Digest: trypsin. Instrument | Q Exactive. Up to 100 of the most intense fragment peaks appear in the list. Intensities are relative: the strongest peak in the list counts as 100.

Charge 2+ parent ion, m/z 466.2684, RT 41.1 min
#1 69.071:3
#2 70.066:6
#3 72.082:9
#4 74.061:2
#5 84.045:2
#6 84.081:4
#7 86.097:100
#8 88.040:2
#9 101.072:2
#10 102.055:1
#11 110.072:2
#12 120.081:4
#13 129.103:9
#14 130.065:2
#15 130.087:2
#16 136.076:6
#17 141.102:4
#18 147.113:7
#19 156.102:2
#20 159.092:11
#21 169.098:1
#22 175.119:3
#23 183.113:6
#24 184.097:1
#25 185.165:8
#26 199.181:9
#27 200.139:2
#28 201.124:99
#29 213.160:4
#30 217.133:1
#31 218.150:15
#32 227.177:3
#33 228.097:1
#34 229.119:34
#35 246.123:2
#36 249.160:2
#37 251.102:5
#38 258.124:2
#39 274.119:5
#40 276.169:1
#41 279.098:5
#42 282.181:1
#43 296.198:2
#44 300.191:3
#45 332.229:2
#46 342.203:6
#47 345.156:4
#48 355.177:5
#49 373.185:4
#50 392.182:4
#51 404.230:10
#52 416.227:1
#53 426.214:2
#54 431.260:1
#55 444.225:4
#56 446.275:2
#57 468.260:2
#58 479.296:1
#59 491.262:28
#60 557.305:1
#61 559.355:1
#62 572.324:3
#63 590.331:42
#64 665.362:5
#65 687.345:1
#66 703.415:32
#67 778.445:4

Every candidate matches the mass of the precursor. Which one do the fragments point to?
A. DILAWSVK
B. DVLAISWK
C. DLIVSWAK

The answer is C.

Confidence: confident
Annotated peaks: immonium V = 72.082, immonium K-NH3 = 84.081, immonium L/I = 86.097, a1 = 88.040, y1-H2O = 129.103, y1-NH3 = 130.087, y1 = 147.113, immonium W = 159.092, int. IV-CO = 185.165, int. LI-CO = 199.181, y2-H2O = 200.139, a2 = 201.124, int. IV = 213.160, y2 = 218.150, int. LI = 227.177, b2 = 229.119, int. SW-CO = 246.123, int. WA = 258.124, int. SW = 274.119, int. IVS-H2O = 282.181, int. IVS = 300.191, b3 = 342.203, int. SWA = 345.156, int. VSW-H2O = 355.177, int. VSW = 373.185, y3 = 404.230, int. VSWA = 444.225, y4 = 491.262, y5-H2O = 572.324, y5 = 590.331, y6 = 703.415